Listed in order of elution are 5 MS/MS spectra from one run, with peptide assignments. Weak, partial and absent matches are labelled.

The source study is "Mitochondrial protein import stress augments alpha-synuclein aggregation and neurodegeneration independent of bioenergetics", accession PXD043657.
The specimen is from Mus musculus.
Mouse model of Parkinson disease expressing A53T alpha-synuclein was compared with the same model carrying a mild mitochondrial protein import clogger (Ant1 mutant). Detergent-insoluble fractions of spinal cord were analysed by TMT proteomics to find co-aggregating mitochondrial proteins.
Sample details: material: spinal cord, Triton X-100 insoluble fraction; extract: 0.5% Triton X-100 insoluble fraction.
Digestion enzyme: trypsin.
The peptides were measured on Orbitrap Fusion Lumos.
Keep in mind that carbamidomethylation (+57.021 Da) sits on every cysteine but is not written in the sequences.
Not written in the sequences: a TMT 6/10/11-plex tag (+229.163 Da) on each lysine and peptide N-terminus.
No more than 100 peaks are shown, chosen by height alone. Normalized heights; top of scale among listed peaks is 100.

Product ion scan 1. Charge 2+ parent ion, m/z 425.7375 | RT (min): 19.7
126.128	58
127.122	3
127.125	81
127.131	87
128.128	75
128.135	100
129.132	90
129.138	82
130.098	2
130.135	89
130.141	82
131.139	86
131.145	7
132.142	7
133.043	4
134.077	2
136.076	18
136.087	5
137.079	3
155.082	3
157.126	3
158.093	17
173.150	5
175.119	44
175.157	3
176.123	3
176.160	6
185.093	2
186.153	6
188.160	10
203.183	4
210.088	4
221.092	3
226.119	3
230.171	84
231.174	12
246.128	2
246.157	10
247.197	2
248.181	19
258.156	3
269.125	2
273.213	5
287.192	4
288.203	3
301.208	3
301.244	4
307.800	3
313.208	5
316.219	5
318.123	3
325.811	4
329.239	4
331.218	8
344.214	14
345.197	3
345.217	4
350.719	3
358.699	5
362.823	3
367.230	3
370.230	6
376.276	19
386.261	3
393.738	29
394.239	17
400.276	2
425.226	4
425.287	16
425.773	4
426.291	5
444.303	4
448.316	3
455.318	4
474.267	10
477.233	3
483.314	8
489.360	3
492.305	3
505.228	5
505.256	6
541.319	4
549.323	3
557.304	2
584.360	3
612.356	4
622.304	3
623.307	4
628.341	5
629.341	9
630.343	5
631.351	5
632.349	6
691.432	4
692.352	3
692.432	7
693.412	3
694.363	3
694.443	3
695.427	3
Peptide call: unknown
Neutral mass: 849.460 Da

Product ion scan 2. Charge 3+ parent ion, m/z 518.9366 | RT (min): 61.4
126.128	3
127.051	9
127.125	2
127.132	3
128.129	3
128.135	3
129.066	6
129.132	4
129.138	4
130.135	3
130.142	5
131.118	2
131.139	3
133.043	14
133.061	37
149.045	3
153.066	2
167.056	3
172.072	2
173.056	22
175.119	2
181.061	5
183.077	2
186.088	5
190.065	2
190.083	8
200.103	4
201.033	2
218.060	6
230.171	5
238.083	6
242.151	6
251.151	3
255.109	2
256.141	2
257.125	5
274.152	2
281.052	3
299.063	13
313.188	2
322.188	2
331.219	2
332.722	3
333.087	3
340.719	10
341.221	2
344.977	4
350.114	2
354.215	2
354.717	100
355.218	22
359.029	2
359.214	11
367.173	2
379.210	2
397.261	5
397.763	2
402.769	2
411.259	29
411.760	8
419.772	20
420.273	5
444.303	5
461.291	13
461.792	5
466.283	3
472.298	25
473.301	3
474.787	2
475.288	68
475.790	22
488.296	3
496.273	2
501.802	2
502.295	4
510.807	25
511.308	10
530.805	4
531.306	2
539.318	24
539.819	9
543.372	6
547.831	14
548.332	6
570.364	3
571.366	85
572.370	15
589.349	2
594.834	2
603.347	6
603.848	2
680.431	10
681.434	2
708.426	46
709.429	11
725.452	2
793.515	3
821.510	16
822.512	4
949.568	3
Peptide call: none found
Neutral mass: 1553.788 Da

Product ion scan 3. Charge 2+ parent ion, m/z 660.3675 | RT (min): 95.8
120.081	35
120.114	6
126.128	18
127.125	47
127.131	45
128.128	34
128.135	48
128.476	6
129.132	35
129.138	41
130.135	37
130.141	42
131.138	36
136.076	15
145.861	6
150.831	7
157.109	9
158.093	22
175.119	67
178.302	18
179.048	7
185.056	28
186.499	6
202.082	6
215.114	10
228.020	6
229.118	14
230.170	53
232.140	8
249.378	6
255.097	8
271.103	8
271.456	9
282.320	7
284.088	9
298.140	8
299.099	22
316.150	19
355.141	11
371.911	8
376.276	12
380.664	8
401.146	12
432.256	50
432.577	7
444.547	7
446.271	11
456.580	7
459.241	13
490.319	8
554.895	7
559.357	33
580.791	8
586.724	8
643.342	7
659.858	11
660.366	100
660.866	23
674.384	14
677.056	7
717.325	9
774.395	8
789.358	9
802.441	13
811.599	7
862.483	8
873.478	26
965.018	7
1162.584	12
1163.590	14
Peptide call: not identified
Neutral mass: 1318.720 Da

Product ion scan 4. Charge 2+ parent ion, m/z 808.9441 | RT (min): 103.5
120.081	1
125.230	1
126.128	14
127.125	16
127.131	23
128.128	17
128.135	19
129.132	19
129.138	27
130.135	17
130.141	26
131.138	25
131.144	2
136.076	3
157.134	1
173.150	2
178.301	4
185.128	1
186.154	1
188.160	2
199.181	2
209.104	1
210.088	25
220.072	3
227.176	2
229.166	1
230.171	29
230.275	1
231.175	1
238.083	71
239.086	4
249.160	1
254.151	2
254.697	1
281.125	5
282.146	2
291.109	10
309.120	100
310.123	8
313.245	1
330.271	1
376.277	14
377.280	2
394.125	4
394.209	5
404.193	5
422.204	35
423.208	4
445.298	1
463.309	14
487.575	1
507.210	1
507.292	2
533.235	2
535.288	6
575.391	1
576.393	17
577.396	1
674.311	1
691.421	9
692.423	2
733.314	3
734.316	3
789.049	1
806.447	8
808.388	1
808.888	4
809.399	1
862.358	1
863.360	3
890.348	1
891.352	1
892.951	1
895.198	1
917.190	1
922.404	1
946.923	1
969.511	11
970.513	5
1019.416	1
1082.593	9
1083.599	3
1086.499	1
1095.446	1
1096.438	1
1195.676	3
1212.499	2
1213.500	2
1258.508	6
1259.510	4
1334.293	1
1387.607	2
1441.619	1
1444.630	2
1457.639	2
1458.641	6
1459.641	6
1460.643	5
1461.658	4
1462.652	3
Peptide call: unknown
Neutral mass: 1615.874 Da

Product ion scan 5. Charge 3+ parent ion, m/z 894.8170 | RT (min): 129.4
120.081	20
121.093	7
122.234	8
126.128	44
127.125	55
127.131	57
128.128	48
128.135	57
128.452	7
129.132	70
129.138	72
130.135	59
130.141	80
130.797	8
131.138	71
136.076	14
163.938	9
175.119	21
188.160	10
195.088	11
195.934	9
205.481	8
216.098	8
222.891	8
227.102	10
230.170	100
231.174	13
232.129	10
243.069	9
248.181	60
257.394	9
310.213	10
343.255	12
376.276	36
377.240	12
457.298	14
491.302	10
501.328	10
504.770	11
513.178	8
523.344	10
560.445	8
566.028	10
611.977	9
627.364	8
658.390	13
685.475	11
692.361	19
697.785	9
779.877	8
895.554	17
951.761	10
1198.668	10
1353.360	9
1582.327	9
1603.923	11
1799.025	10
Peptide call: no reliable match
Neutral mass: 2681.429 Da